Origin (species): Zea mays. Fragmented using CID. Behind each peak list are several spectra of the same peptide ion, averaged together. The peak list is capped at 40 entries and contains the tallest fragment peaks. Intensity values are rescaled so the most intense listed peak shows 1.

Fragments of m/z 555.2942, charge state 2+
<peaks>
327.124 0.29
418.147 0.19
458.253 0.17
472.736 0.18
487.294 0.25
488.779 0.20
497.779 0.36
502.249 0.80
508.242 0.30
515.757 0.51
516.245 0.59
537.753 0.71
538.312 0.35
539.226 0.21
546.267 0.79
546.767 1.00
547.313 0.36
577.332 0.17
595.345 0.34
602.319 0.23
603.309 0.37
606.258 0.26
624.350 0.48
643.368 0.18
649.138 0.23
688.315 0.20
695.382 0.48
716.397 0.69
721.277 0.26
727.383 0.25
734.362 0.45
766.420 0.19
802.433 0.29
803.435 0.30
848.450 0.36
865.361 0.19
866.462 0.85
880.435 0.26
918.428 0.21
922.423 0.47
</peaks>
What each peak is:
  487.294 y4
  624.350 y5
  695.382 y6
  766.420 y7
  327.124 b3-NH3
  606.258 b6-NH3
  918.428 b9-NH3
  546.767 prec-NH3++
Candidate sequences:
1. QSQAAHNVVR - 0.90
Modifications: none; Matched intensity: 21%; Bond coverage: 4 of 9; Order taken from the database: Q1-Q3, N7-R10